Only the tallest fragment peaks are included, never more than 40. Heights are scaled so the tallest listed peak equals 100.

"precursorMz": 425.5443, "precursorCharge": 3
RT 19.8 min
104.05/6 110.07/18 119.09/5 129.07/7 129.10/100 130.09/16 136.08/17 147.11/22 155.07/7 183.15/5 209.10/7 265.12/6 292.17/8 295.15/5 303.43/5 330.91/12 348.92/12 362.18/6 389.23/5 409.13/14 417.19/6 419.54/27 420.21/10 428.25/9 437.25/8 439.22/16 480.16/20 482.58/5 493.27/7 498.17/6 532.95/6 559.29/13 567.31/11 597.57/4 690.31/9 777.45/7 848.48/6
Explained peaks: 147.11 (y1); 439.22 (y3); 567.31 (y4); 777.45 (y6); 389.23 (y6^2); 848.48 (y7); 493.27 (y8^2); 498.17 (b4); 129.10 (y1-H2O); 130.09 (y1-NH3); 409.13 (b3-H2O); 480.16 (b4-H2O); 690.31 (b6-H2O); 419.54 (p-H2O^3); 209.10 (internal-HA); 292.17 (internal-KY); 110.07 (imm. H); 136.08 (imm. Y)
Best candidate: EC[Carbamidomethyl]HAPIKYEK (confidence 99%)
Mods: carbamidomethylation on C2; Chemical formula: C56H87N15O17S; Calculated monoisotopic mass: 1273.6125 Da; Precursor mass error: -1.1 ppm; Backbone bonds with an ion: 6 of 9; Source protein: Non-homologous end joining protein Ku (ku, A0ABN3Z7J4); Position in protein: 37-46; Organism: Bacillus atrophaeus; Neutral mass: 1273.611 Da; Order not shown by the fragments: E1-C2, P5-I6, Y8-E9

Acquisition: Species sampled: Bacillus atrophaeus ATCC 9372. The sample: strain: ATCC 9372; material: spores; extract: SDS-PAGE single band, trypsin digest. Proteins were subjected to digestion with trypsin. The instrument in this experiment was Q Exactive HF.